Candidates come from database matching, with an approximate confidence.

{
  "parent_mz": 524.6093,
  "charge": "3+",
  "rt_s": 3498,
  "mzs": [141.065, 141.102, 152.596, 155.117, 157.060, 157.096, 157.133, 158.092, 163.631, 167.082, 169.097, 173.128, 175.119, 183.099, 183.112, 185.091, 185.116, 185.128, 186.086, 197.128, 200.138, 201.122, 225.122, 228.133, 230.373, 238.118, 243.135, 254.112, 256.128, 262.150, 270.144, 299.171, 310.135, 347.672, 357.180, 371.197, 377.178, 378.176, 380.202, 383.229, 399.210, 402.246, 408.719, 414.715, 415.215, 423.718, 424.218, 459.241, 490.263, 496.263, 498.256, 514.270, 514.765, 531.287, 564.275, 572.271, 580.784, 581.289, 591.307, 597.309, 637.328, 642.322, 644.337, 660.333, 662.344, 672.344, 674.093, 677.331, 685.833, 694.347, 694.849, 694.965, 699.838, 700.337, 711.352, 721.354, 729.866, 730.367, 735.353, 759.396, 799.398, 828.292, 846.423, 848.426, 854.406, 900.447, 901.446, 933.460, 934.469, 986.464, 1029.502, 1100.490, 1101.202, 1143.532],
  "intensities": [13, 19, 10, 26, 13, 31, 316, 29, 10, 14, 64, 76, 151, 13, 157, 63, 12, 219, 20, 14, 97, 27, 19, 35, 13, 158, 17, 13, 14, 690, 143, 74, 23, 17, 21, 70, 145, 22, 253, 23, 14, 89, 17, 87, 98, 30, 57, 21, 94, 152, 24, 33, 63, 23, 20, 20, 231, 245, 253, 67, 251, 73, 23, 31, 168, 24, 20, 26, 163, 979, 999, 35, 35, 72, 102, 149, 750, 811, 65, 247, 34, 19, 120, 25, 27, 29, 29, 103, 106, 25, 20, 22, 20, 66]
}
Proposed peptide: LANLDQTREENLR [near certain, 99%]
Mods: none
Elemental formula: C64H110N22O24
Calculated monoisotopic mass: 1570.8063 Da
Precursor error: -0.2 ppm
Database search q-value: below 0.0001
Protein match: ATP synthase subunit b (atpF, Q6MGM3)
Protein positions: 93-105
Observed mass: 1570.806 Da
Residues whose order the peaks leave open: D5-Q6, N11-L12
Peak labels: {"y(1) +R": 175.12, "y(3) +NL": 402.25, "y(4) +E": 531.29, "y(5) +E": 660.33, "y(6)^2 +R": 408.72, "y(7)^2 +T": 459.24, "y(9)^2 +DQ": 580.78, "y(10)^2 +L": 637.33, "y(11)^2 +N": 694.35, "y(12)^2 +A": 729.87, "b(2) +LA": 185.13, "b(3) +N": 299.17, "y(1)-NH3": 158.09, "y(5)-H2O": 642.32, "y(6)-NH3": 799.40, "y(7)-NH3": 900.45, "y(8)-NH3^2": 514.77, "y(9)-NH3": 1143.53, "y(9)-NH3^2": 572.27, "y(11)-NH3^2": 685.83, "y(12)-NH3^2": 721.35, "a(2)": 157.13, "y(9)^2 isotope": 581.29, "y(11)^2 isotope": 694.85, "y(12)^2 isotope": 730.37, "y(7)-NH3 isotope": 901.45}

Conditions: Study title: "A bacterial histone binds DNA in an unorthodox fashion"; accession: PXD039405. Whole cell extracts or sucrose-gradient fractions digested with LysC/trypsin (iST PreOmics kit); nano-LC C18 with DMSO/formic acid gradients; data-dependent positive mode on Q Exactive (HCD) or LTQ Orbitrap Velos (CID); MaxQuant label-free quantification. Conditions of this sample: organism: Bdellovibrio bacteriovorus; material: cells; extract: whole cell extract; method: Q Exactive, HCD, 120 min gradient. Proteolysis: trypsin. Fragmentation by HCD.